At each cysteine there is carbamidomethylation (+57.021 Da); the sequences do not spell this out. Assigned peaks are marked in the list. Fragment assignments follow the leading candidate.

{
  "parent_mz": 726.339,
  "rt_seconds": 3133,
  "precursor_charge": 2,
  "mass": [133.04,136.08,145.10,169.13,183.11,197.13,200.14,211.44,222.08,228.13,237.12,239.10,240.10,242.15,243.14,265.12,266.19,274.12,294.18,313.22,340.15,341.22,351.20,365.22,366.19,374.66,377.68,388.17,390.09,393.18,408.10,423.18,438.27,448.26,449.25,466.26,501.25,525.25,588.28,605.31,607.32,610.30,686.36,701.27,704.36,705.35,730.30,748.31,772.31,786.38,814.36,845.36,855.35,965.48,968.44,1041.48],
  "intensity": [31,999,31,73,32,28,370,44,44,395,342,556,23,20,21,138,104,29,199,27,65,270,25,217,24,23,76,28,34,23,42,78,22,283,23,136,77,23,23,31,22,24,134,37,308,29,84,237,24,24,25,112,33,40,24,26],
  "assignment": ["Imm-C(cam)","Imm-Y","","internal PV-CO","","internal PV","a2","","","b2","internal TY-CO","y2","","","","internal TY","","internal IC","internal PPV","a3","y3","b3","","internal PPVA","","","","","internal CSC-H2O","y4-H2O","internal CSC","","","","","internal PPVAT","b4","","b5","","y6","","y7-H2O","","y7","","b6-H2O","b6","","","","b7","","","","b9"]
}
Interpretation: NLICSCPPVATYG
Confidence in the match: 99%
Close rivals: none in contention
Mods: only the fixed ones
Molecular formula: C62H98N16O20S2
Theoretical neutral mass: 1450.6585 Da
Matched intensity: 80%
Bond coverage: 9 of 12
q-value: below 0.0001
Order taken from the database: N1-L2, P8-V9, Y12-G13

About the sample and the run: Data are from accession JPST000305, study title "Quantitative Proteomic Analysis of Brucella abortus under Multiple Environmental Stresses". Biological source: Brucella abortus. Conditions of this sample: strain: 104-M; material: cells. Proteins were cut into peptides with trypsin. For these measurements the instrument was Q Exactive.